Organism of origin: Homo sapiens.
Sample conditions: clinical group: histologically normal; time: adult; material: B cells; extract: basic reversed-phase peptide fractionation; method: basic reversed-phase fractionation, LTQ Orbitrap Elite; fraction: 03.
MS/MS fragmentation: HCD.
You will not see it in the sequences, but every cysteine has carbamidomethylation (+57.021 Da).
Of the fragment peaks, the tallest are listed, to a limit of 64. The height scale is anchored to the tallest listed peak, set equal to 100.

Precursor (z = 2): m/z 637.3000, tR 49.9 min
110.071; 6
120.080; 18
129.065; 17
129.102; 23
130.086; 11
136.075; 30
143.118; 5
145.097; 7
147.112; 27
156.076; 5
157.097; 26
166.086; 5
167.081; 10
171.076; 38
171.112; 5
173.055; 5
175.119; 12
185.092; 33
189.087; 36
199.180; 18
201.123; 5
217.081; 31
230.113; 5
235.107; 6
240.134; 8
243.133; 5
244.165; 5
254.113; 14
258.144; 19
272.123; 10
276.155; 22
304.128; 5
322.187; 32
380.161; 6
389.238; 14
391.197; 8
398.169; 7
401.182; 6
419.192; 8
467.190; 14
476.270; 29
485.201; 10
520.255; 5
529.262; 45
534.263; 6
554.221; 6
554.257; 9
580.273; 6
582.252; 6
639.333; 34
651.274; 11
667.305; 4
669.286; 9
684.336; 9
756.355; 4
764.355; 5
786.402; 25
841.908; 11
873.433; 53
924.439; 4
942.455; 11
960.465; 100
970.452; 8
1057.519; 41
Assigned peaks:
mz,ion
147.11,y1
276.16,y2
389.24,y3
476.27,y4
639.33,y5
786.40,y6
873.43,y7
960.47,y8
1057.52,y9
529.26,y9(2+)
217.08,b2
129.10,y1-18
130.09,y1-17
258.14,y2-18
942.46,y8-18
520.26,y9-18(2+)
189.09,a2
157.10,internal PS-28
167.08,internal PS-18
185.09,internal PS
201.12,internal SI
235.11,internal SF
243.13,internal IE
254.11,internal PSS-18
272.12,internal PSS
380.16,internal SFY-18
398.17,internal SFY
419.19,internal PSSF
485.20,internal SSFY
582.25,internal PSSFY
669.29,internal PSSFYS
120.08,imm(F)
136.08,imm(Y)
Leading candidate: TDPSSFYSIEK, 99%
Molecular formula: C57H84N12O21 | Monoisotopic mass: 1272.5874 Da | Precursor mass error: -1.5 ppm | From protein: Nck-associated protein 1-like (NCKAP1L, P55160) | Location: 1013-1023 | Observed mass: 1272.585 Da | Residues whose order the peaks leave open: T1-D2